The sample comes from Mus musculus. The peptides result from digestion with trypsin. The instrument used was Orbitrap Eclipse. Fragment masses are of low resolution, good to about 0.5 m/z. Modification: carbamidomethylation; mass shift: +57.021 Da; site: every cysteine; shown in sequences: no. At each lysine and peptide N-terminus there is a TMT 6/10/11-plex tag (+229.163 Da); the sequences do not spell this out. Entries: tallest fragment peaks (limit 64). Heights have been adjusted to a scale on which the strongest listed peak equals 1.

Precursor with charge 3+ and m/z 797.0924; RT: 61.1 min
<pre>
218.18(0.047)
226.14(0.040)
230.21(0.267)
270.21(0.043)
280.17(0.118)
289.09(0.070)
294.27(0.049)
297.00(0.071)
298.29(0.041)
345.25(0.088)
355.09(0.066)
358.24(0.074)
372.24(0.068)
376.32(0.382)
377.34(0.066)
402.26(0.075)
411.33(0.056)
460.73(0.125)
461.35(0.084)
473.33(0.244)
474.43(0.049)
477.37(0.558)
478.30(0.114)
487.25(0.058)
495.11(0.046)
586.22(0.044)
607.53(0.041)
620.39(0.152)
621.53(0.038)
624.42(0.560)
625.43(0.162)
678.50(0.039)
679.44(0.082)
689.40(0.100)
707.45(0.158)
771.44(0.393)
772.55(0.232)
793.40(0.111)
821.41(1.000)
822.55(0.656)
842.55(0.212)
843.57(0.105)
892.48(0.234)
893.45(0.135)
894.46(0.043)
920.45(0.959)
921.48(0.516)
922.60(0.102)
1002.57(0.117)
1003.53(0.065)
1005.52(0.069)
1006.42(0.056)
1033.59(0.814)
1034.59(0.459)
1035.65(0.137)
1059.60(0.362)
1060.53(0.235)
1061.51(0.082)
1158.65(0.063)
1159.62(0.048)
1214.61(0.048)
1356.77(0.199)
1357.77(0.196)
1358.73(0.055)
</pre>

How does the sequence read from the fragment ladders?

Neutral mass 2388.255 Da (precursor m/z 797.0924, 3+).

Here is the y series, read from the C-terminus and starting from water plus a proton (19.018):
y1 376.32: +357.30 = K(+229.16)
y2 477.37: +101.05 = T
y3 624.42: +147.05 = F
y4 771.44: +147.02 = F
y5 842.55: +71.11 = A
y6 1002.57: +160.02 = C(+57.02)
y7 1059.60: +57.03 = G
y8 1158.65: +99.05 = V
y10 1356.77: +198.12 = tentatively P + T, or V + V, order unknown
Subtracting the last y ion from MH+: 1032.49 = a stretch of undetermined residues

Beginning at a proton (1.007), read the b ions from the N-terminus:
b1 358.24: +357.23 = Q with the terminal +229.16
b2 473.33: +115.09 = D
b3 620.39: +147.06 = F
b4 707.45: +87.06 = S
b5 821.41: +113.96 = N
b6 920.45: +99.04 = V
b7 1033.59: +113.14 = L/I

So far the sequence reads QDFSNVL[gap 198.12]VGCAFFTK, with masses in place of the unread parts. Each L may be isoleucine.

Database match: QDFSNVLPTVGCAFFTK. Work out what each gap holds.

PT weighs 198.100, for the gap of 198.12.
Total: 2388.255 Da calculated, 2388.255 Da from the precursor.

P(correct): 99%
Annotated peaks: 821.41 is b5, 920.45 is b6, 1033.59 is b7, 822.55 is b5 13C, 624.42 is y3, 477.37 is y2, 921.48 is b6 13C, 1034.59 is b7 13C, 771.44 is y4, 376.32 is y1, 1059.60 is y7, 473.33 is b2, 1060.53 is y7 13C, 892.48 is a6, 772.55 is y4 13C, 842.55 is y5, 1356.77 is y10, 1357.77 is y10 13C, 625.43 is y3 13C, 707.45 is b4, 620.39 is b3, 1002.57 is y6, 478.30 is y2 13C, 793.40 is a5, 843.57 is y5 13C, 689.40 is b4-H2O, 358.24 is b1, 377.34 is y1 13C, 1003.53 is y6 13C, 1158.65 is y8, 474.43 is b2 13C, 1159.62 is y8 13C, 621.53 is b3 13C